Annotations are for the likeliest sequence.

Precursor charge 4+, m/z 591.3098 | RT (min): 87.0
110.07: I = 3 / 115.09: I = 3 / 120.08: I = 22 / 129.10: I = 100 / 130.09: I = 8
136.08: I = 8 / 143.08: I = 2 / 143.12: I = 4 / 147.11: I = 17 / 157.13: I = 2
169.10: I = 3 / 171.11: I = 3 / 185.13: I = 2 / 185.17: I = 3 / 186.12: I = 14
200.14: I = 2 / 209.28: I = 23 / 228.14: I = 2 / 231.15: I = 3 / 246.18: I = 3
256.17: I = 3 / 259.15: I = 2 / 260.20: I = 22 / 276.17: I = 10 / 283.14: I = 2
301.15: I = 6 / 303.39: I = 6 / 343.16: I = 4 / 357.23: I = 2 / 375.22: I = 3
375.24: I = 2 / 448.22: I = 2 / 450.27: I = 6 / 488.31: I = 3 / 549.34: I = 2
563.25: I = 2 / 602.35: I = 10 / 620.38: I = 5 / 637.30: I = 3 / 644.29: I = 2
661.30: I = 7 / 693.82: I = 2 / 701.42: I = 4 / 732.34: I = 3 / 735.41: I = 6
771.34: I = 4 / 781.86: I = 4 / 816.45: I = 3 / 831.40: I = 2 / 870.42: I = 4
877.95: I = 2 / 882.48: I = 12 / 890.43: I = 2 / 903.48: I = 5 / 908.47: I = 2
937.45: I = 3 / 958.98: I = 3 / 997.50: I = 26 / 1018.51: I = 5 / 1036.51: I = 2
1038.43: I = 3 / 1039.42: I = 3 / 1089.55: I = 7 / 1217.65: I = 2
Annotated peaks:
- 147.11: y_1+
- 260.20: y_2+
- 375.22: y_3+
- 488.31: y_4+
- 602.35: y_5+
- 701.42: y_6+
- 816.45: y_7+
- 903.48: y_8+
- 1018.51: y_9+
- 1089.55: y_10+
- 1217.65: y_11+
- 958.98: y_17++
- 276.17: b_2+
- 375.24: b_3+
- 831.40: b_15++
- 129.10: y_1-H2O+
- 130.09: y_1-NH3+
- 259.15: b_2-NH3+
- 357.23: b_3-H2O+
- 343.16: int. ENV
- 110.07: imm(H)
- 120.08: imm(F)
- 136.08: imm(Y)
Proposed sequence: FKVAYGHENVKADSDVNIDLK
Confidence in the match: 99%
Runners-up: none in contention
Mods: none; Chemical formula: C105H164N28O34; Theoretical neutral mass: 2361.1965 Da; Mass error: +5.8 ppm; Share of listed intensity explained: 56%; Cleavages seen: 14 of 20; From protein: Voltage-dependent anion-selective channel (porin, Q94920); Position in protein: 113-133; Precursor neutral mass: 2361.210 Da; Stretches of unproven order: F1-K2, Y5-V10

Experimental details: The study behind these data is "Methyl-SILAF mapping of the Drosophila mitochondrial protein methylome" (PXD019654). The sample derives from Drosophila melanogaster. Proteins were proteolysed with trypsin. The peptide ions were fragmented by HCD.